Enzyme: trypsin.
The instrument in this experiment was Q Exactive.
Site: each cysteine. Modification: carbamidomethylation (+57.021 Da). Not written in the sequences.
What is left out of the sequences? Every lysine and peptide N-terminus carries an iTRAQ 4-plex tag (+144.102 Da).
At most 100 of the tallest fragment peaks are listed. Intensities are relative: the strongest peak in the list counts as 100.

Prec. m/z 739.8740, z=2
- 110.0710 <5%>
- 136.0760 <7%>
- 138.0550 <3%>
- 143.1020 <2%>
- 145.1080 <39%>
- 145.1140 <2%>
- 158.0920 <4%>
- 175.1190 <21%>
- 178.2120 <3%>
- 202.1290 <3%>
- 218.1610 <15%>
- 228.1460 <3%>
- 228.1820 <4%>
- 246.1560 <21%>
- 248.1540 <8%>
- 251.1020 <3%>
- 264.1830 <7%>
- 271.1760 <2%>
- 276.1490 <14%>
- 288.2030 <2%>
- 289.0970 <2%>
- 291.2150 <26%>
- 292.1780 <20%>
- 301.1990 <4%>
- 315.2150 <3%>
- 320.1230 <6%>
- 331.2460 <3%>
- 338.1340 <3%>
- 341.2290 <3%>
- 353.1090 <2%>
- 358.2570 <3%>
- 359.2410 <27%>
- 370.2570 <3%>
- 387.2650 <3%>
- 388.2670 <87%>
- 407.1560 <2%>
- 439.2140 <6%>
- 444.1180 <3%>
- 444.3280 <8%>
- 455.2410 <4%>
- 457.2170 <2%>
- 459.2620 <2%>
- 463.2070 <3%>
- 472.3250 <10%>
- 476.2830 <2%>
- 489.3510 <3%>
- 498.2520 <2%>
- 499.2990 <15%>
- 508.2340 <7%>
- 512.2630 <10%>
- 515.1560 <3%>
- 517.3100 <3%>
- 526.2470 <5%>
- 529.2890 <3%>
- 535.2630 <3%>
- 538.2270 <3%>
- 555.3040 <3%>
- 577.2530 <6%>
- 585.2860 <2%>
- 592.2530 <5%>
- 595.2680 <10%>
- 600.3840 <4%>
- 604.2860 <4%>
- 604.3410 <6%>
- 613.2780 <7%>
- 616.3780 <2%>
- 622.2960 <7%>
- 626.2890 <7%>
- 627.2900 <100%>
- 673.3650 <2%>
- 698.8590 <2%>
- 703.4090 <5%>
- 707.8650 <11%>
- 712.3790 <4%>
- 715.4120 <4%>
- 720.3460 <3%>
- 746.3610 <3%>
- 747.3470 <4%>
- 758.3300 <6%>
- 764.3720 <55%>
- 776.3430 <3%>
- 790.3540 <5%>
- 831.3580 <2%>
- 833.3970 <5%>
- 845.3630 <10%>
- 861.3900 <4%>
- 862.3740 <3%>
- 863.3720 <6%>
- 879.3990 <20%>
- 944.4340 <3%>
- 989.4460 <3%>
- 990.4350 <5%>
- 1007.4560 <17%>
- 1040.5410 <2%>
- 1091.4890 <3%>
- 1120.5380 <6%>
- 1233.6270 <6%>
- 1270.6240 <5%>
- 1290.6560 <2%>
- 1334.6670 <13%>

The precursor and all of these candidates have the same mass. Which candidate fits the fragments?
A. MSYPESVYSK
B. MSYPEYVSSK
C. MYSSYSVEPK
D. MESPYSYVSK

Option C, MYSSYSVEPK. Matched b and y fragment ions: 3 for A, 3 for B, 13 for C and 2 for D.

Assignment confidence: 0.99
Ions assigned:
* 136.0760 = immonium Y
* 145.1080 = whole tag
* 248.1540 = a1
* 276.1490 = b1
* 291.2150 = y1
* 320.1230 = internal YSS-H2O
* 338.1340 = internal YSS
* 370.2570 = y2-H2O
* 388.2670 = y2
* 439.2140 = b2
* 498.2520 = a3
* 499.2990 = y3-H2O
* 508.2340 = b3-H2O
* 512.2630 = y8-NH3++
* 517.3100 = y3
* 526.2470 = b3
* 585.2860 = a4
* 595.2680 = b4-H2O
* 613.2780 = b4
* 616.3780 = y4
* 703.4090 = y5
* 758.3300 = b5-H2O
* 776.3430 = b5
* 845.3630 = b6-H2O
* 863.3720 = b6
* 944.4340 = b7-H2O
* 1040.5410 = y8
* 1091.4890 = b8